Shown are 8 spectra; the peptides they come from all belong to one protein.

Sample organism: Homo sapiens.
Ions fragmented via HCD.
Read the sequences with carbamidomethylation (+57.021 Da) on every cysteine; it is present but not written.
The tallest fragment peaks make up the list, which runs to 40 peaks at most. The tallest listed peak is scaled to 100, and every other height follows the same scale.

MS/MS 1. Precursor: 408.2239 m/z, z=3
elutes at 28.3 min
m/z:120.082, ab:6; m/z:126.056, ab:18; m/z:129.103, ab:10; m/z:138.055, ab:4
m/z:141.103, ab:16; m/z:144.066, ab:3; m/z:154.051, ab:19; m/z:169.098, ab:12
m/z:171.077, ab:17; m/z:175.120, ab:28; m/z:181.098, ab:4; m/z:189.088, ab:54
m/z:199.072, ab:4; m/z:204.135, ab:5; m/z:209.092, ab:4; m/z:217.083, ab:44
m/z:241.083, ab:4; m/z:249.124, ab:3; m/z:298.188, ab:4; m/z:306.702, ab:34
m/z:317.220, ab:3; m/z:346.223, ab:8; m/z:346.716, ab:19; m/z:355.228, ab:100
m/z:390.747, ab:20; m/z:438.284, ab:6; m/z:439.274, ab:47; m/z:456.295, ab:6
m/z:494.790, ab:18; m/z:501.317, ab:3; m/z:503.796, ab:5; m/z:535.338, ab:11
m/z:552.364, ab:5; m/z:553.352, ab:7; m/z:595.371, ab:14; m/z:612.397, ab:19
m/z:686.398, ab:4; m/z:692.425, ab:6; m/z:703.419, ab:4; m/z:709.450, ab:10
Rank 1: SEEPAPPALRR
Assignment confidence: 99%
Annotation: 175.120: y1; 612.397: y5; 306.702: y5^2; 709.450: y6; 355.228: y6^2; 390.747: y7^2; 439.274: y8^2; 503.796: y9^2; 217.083: b2; 595.371: y5-NH3; 298.188: y5-NH3^2; 692.425: y6-NH3; 346.716: y6-NH3^2; 494.790: y9-H2O^2; 199.072: b2-H2O; 189.088: a2; 141.103: internal PA-CO; 169.098: internal PA; 438.284: internal PALR; 535.338: internal PPALR

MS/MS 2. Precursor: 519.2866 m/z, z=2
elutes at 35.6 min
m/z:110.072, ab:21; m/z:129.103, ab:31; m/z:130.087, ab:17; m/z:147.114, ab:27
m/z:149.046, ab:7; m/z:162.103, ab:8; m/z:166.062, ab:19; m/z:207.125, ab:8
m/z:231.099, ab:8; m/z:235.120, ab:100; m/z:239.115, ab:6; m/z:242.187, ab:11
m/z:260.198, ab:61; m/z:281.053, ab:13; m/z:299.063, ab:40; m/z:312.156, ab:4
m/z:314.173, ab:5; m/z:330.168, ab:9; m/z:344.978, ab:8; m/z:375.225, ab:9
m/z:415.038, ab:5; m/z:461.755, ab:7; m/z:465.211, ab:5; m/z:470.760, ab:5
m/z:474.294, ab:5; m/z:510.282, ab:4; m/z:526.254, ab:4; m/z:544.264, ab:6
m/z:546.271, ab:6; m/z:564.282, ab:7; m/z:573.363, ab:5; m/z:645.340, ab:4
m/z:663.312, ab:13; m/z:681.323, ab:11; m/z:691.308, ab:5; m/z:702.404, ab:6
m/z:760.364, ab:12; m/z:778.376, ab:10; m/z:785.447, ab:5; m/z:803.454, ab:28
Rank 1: PHTEVVDLK
Assignment confidence: 99%
Annotation: 147.114: y1; 260.198: y2; 375.225: y3; 474.294: y4; 573.363: y5; 702.404: y6; 803.454: y7; 470.760: y8^2; 235.120: b2; 465.211: b4; 564.282: b5; 778.376: b7; 129.103: y1-H2O; 130.087: y1-NH3; 242.187: y2-H2O; 785.447: y7-H2O; 461.755: y8-H2O^2; 546.271: b5-H2O; 645.340: b6-H2O; 760.364: b7-H2O; 207.125: a2; 510.282: precursor-H2O^2; 231.099: internal TE; 239.115: internal HT; 312.156: internal TEV-H2O; 314.173: internal VVD; 330.168: internal TEV; 110.072: imm(H)

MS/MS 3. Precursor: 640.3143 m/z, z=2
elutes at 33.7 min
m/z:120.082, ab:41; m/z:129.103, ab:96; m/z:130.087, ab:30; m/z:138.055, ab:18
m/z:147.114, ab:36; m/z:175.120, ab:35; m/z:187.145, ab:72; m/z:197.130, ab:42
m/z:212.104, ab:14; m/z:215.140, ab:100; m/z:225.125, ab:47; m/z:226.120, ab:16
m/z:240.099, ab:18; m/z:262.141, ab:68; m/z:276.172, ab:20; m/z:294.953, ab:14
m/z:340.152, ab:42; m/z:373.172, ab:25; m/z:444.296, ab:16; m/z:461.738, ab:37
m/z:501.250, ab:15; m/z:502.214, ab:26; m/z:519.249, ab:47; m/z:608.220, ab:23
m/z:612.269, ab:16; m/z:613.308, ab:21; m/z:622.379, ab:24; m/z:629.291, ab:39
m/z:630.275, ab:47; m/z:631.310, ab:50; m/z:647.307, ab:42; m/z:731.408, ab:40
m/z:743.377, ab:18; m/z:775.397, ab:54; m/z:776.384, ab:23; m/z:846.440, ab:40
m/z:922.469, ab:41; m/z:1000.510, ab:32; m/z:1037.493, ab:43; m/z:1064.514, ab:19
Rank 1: ELDFKQQEDK
Assignment confidence: 99%
Annotation: 147.114: y1; 262.141: y2; 519.249: y4; 647.307: y5; 775.397: y6; 922.469: y7; 461.738: y7^2; 1037.493: y8; 129.103: y1-H2O; 130.087: y1-NH3; 373.172: y3-H2O; 502.214: y4-NH3; 629.291: y5-H2O; 630.275: y5-NH3; 225.125: b2-H2O; 340.152: b3-H2O; 743.377: b6-H2O; 215.140: a2; 631.310: precursor-H2O^2; 276.172: internal FK; 120.082: imm(F)

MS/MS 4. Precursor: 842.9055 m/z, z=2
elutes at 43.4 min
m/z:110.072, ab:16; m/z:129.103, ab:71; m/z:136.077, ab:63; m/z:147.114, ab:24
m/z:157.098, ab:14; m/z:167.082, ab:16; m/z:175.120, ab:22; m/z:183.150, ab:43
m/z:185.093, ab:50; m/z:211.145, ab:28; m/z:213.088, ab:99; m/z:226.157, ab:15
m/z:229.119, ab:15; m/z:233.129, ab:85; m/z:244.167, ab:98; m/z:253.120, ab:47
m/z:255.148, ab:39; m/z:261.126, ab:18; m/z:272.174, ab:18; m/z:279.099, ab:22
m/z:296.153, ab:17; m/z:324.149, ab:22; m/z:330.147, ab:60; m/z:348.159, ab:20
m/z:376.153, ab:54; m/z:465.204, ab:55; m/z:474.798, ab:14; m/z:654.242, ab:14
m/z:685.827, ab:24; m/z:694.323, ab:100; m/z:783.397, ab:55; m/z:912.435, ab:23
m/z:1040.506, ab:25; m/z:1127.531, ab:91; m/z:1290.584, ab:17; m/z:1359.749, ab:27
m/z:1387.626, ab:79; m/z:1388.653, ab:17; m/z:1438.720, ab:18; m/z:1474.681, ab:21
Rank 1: IPSPYSQETYSSTPK
Assignment confidence: 90%
Annotation: 147.114: y1; 244.167: y2; 783.397: y7; 912.435: y8; 1040.506: y9; 1127.531: y10; 1290.584: y11; 1387.626: y12; 694.323: y12^2; 1474.681: y13; 211.145: b2; 129.103: y1-H2O; 226.157: y2-H2O; 183.150: a2; 157.098: internal PS-CO; 167.082: internal PS-H2O; 185.093: internal PS; 233.129: internal PY-CO; 261.126: internal PY; 330.147: internal SPY-H2O; 348.159: internal SPY; 136.077: imm(Y)

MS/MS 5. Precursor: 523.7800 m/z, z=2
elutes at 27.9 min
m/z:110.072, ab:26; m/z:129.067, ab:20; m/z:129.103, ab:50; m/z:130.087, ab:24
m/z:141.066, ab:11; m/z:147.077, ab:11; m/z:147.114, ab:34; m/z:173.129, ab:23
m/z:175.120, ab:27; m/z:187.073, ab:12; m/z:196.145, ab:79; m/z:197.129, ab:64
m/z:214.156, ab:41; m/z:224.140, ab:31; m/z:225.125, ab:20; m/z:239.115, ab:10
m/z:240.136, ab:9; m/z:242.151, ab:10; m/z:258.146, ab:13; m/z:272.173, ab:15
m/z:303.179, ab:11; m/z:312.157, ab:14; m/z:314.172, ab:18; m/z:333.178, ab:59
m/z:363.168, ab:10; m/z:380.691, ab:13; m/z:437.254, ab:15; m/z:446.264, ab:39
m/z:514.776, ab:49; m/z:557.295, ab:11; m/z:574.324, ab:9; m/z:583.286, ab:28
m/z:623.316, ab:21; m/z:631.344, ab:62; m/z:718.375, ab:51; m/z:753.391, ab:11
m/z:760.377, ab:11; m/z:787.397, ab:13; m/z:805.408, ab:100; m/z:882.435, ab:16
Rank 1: QLSSGQLGEK
Assignment confidence: 99%
Annotation: 147.114: y1; 333.178: y3; 446.264: y4; 574.324: y5; 631.344: y6; 718.375: y7; 805.408: y8; 242.151: b2; 129.103: y1-H2O; 130.087: y1-NH3; 258.146: y2-H2O; 557.295: y5-NH3; 787.397: y8-H2O; 224.140: b2-H2O; 225.125: b2-NH3; 312.157: b3-NH3; 583.286: b6-H2O; 753.391: b8-H2O; 882.435: b9-H2O; 214.156: a2; 514.776: precursor-H2O^2; 187.073: internal GE

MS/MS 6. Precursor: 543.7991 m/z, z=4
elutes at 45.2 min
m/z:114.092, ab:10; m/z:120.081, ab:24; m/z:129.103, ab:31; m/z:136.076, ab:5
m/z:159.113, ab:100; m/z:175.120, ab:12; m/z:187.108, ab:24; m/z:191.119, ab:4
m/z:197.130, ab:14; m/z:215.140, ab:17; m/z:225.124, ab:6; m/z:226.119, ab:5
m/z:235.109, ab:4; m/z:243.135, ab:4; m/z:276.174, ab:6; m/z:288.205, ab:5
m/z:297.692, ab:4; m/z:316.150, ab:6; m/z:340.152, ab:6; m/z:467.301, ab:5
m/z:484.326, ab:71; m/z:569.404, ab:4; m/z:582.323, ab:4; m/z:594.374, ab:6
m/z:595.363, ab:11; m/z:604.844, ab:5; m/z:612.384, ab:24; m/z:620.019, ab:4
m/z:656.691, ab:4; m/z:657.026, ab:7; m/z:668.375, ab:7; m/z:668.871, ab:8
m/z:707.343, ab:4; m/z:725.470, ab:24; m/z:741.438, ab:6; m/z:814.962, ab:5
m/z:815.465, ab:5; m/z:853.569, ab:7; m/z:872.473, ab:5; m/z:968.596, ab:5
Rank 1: SVELDFKQQEDKLQPVLR
Assignment confidence: 99%
Annotation: 175.120: y1; 288.205: y2; 484.326: y4; 612.384: y5; 725.470: y6; 853.569: y7; 968.596: y8; 741.438: y12^2; 814.962: y13^2; 872.473: y14^2; 187.108: b2; 316.150: b3; 467.301: y4-NH3; 595.363: y5-NH3; 604.844: y10-NH3^2; 668.375: y11-H2O^2; 668.871: y11-NH3^2; 159.113: a2; 197.130: internal PV; 215.140: internal EL-CO; 225.124: internal EL-H2O; 226.119: internal QP; 243.135: internal EL; 276.174: internal FK; 120.081: imm(F); 815.465: y13^2+i

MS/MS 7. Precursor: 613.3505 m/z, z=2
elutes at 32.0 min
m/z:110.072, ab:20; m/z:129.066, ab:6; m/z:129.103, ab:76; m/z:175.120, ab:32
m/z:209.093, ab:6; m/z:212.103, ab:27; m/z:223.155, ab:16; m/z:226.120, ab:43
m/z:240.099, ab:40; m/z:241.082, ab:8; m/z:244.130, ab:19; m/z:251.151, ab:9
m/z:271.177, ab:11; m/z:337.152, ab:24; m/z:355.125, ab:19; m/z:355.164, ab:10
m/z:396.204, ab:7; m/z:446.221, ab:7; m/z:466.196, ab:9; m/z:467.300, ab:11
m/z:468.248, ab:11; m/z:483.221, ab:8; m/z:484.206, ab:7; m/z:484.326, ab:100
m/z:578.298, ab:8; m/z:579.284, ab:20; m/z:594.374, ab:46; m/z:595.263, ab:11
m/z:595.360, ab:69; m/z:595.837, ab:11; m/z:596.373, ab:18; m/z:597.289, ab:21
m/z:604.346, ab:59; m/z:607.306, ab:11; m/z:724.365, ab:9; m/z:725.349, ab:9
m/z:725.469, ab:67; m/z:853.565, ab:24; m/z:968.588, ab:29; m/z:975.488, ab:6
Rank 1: QEDKLQPVLR
Assignment confidence: 99%
Annotation: 175.120: y1; 484.326: y4; 725.469: y6; 853.565: y7; 968.588: y8; 271.177: y2-NH3; 467.300: y4-NH3; 595.360: y5-NH3; 240.099: b2-H2O; 241.082: b2-NH3; 355.125: b3-H2O; 483.221: b4-H2O; 484.206: b4-NH3; 597.289: b5-NH3; 724.365: b6-H2O; 725.349: b6-NH3; 604.346: precursor-H2O^2; 226.120: internal QP; 244.130: internal DK

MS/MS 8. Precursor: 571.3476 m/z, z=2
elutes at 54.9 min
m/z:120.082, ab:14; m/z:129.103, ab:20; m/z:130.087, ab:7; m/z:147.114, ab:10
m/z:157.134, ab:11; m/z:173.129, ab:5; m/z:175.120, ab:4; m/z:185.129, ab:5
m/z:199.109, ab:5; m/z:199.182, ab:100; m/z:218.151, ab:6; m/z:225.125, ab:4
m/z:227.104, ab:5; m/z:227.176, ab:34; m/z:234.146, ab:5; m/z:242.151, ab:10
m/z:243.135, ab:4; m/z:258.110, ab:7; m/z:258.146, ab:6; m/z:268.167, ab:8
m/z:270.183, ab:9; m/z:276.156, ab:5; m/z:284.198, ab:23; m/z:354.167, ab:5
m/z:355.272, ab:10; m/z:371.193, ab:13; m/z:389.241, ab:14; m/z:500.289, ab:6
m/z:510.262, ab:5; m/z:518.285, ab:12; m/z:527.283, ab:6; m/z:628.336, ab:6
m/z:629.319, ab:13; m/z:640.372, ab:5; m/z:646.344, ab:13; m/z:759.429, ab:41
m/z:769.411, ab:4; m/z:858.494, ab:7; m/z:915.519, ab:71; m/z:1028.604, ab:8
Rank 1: LLGVIQELEK
Assignment confidence: 99%
Annotation: 147.114: y1; 276.156: y2; 389.241: y3; 518.285: y4; 646.344: y5; 759.429: y6; 858.494: y7; 915.519: y8; 1028.604: y9; 227.176: b2; 284.198: b3; 129.103: y1-H2O; 130.087: y1-NH3; 258.146: y2-H2O; 628.336: y5-H2O; 629.319: y5-NH3; 199.182: a2; 225.125: internal EL-H2O; 242.151: internal IQ; 243.135: internal EL; 258.110: internal QE; 270.183: internal LGV; 371.193: internal IQE

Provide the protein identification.
Inhibitory synaptic factor 2A (INSYN2A, Q6ZSG2).

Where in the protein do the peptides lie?
QLSSGQLGEK (63-72), SEEPAPPALRR (237-247), PHTEVVDLK (351-359), LLGVIQELEK (379-388), SVELDFKQQEDKLQPVLR (419-436), ELDFKQQEDK (421-430), QEDKLQPVLR (427-436), IPSPYSQETYSSTPK (447-461).

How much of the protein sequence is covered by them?
73 of the 479 residues, or 15%.